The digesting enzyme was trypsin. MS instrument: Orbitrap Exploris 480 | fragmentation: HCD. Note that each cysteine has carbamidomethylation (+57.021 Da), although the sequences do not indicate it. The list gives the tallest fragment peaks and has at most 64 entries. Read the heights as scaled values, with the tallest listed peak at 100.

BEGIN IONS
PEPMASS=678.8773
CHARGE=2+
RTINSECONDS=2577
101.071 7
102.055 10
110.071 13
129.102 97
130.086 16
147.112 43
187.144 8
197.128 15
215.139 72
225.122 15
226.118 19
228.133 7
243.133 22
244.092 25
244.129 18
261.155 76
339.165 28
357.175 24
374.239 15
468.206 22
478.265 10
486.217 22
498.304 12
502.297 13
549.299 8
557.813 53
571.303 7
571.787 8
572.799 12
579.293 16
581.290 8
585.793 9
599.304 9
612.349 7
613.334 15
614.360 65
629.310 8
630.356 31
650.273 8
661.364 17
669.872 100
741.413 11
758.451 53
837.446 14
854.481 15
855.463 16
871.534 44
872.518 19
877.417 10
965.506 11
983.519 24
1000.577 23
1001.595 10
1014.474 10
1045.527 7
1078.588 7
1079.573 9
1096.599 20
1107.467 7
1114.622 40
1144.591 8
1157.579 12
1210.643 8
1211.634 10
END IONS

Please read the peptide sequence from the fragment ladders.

The precursor sits at m/z 678.8773 with charge 2+, so the neutral mass is 1355.740 Da.

y-ion ladder, read starting at the C-terminus, from H2O plus a proton (19.018):
y1 147.112: +128.094 = K
y2 261.155: +114.043 = N
y3 374.239: +113.084 = L/I
y4 502.297: +128.058 = Q
y5 630.356: +128.059 = Q
y6 758.451: +128.095 = K
y7 871.534: +113.083 = L/I
y8 1000.577: +129.043 = E
y9 1114.622: +114.045 = N
Taking the last y ion from MH+ leaves 242.13 = possibly E + L/I, or K + N (order not shown)

Here is the b series, read from the N-terminus and starting from a proton (1.007):
b2 243.133: +242.126 = possibly E + L/I, or K + N (order not shown)
b3 357.175: +114.042 = N
b4 486.217: +129.042 = E
b5 599.304: +113.087 = L/I
b7 855.463: +256.159 = possibly K + Q (order not shown)
b8 983.519: +128.056 = Q
b9 1096.599: +113.080 = L/I
b10 1210.643: +114.044 = N
Going from the last b ion to the whole peptide (MH+ minus water): 128.09 = K

Combined: <242.126>NELKQQLNK. These steps give only the mass of each gap. L stands for leucine or isoleucine, which have the same mass.

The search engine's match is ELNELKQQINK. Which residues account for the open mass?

Gap 242.126 -> EL (242.127)
Whole peptide: calculated 1355.741 Da, measured 1355.740.

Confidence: very high
Fragment assignments:
- 101.071: Q immonium
- 102.055: a(1)
- 129.102: y(1)-18
- 130.086: y(1)-17
- 147.112: y(1)
- 215.139: a(2)
- 225.122: b(2)-18
- 228.133: int LN
- 243.133: b(2)
- 244.092: int NE
- 244.129: y(2)-17
- 261.155: y(2)
- 339.165: b(3)-18
- 357.175: b(3)
- 374.239: y(3)
- 468.206: b(4)-18
- 486.217: b(4)
- 498.304: int LKQQ
- 502.297: y(4)
- 549.299: y(9)-17^2
- 557.813: y(9)^2
- 581.290: b(5)-18
- 599.304: b(5)
- 613.334: y(5)-17
- 614.360: y(10)^2
- 630.356: y(5)
- 669.872: parent-18^2
- 758.451: y(6)
- 837.446: b(7)-18
- 855.463: b(7)
- 871.534: y(7)
- 965.506: b(8)-18
- 983.519: b(8)
- 1000.577: y(8)
- 1078.588: b(9)-18
- 1079.573: b(9)-17
- 1096.599: b(9)
- 1114.622: y(9)
- 1210.643: b(10)